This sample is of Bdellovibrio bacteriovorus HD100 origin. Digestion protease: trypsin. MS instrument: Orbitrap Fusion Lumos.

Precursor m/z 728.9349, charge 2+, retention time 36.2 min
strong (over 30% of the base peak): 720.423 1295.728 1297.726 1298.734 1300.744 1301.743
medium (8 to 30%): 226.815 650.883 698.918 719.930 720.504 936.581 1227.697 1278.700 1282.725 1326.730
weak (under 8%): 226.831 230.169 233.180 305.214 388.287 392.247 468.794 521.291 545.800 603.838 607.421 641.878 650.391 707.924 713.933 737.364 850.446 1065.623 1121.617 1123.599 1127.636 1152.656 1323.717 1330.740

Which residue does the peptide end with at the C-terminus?
R (arginine).

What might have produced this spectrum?
[+304.2071]-SESELK[+304.2071]R (almost certain, 98%)

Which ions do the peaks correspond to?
{"305.214": "intact tag", "392.247": "b1", "468.794": "y5++", "521.291": "b2", "607.421": "y2", "641.878": "b6++", "719.930": "p-H2O++", "720.423": "p-NH3++", "720.504": "y3", "737.364": "b4", "850.446": "b5", "936.581": "y5", "1065.623": "y6"}

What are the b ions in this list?
b1, b2, b4, b5 and b6.